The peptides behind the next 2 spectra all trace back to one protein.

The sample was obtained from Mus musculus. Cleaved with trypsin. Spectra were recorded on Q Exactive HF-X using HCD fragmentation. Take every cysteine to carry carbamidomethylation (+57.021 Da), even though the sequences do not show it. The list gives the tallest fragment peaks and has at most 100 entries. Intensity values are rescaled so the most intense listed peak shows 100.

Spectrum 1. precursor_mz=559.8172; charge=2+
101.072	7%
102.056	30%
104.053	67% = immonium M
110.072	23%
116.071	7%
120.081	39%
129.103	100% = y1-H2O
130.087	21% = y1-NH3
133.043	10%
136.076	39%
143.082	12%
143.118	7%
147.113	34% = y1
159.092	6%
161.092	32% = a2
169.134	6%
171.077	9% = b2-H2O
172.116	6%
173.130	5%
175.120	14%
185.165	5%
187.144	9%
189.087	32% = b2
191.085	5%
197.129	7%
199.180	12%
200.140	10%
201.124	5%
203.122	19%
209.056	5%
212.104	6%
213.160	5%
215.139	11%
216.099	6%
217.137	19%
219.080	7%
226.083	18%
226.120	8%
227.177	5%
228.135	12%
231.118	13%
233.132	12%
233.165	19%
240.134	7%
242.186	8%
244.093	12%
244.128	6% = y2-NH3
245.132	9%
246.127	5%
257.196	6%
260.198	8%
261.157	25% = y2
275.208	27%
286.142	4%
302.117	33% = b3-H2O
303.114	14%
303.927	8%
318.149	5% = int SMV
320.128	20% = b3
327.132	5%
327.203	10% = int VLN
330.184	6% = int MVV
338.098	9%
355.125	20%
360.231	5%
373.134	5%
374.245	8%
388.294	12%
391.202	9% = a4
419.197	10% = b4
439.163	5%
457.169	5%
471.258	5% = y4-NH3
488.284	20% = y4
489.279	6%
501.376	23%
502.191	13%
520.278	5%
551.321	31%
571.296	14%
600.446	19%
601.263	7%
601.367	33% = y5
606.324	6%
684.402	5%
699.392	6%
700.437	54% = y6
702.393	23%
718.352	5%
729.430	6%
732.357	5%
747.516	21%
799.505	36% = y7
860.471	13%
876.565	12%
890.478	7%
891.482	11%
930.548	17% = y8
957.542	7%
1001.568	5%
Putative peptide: TSMVVLNINK
Confidence: secure

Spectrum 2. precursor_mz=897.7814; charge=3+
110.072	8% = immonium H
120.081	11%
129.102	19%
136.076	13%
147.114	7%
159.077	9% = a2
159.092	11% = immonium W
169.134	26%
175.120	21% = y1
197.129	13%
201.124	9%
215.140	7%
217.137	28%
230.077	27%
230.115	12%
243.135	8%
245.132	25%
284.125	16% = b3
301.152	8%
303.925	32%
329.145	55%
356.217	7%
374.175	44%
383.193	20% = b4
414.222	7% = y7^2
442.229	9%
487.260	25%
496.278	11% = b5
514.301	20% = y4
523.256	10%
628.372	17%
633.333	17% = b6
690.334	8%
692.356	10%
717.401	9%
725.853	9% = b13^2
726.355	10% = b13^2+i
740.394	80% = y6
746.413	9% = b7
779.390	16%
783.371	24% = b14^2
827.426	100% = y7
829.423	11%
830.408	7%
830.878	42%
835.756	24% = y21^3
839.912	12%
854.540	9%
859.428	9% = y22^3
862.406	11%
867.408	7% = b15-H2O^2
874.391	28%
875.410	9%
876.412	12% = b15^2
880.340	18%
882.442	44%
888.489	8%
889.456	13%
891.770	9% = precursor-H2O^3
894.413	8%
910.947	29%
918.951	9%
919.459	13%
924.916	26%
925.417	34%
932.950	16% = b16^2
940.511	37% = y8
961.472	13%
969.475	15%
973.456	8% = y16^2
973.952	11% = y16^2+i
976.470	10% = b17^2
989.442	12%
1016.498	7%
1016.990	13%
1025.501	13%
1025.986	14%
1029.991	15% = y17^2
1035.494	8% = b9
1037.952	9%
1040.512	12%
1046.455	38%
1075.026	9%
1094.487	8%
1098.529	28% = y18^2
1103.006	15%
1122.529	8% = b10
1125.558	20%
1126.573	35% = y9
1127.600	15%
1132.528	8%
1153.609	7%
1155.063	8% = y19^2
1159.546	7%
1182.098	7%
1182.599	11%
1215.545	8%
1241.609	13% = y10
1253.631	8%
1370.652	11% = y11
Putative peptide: DAPVLHICESKAEDWLSPEPLER
Confidence: probable
Likely interfering peptide: LMELLNETSPSSQETHDSPFCLR/3 at m/z 897.75, with b2 245.132, b3 374.175, b4 487.260, y5 692.356, y6 779.390, y7 894.413, y9 1132.528

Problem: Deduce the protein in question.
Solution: Supervillin (Svil, Q8K4L3).